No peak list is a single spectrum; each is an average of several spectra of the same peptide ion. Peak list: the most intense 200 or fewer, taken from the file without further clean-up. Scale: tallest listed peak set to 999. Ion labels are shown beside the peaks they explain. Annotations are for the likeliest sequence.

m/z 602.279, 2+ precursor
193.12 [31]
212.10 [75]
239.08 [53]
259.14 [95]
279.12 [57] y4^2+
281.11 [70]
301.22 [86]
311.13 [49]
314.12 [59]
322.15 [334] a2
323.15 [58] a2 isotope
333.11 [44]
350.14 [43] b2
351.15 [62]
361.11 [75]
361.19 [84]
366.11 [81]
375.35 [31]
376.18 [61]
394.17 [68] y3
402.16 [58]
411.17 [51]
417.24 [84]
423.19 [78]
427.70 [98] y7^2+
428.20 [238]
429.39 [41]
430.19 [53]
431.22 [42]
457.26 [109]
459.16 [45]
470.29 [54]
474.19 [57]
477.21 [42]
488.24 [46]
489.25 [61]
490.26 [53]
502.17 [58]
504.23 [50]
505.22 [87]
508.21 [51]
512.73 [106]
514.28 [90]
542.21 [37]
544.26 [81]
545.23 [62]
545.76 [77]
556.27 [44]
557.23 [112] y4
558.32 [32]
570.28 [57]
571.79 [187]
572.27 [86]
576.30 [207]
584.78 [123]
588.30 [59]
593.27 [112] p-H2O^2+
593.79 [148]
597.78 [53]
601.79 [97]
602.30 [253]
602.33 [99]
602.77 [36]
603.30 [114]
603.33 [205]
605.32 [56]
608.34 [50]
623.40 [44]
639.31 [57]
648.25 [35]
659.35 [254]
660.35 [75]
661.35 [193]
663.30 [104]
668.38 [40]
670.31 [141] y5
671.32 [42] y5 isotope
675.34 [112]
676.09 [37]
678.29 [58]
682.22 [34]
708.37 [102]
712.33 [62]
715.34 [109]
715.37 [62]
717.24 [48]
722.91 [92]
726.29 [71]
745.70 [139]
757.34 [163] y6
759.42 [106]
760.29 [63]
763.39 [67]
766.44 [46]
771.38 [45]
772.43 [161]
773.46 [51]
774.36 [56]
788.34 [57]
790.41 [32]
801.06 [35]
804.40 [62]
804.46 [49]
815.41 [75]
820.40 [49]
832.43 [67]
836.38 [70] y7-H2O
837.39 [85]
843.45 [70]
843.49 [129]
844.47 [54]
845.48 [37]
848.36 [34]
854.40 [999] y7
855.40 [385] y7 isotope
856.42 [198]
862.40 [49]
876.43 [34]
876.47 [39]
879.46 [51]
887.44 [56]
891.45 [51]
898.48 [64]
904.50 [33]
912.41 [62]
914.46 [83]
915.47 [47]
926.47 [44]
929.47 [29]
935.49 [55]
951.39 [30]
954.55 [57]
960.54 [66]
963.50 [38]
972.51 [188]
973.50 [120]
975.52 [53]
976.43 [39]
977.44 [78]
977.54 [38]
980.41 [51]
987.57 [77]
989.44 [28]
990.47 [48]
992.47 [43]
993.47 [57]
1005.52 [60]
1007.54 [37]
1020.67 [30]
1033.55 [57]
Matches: {"YWPSLYC(cam)SK": "99%"}
Molecular formula: C57H78N12O15S | Matched intensity: 21% | Backbone bonds with an ion: 5 of 8

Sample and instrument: The biological source of the sample is Zea mays. Fragmentation was carried out by CID.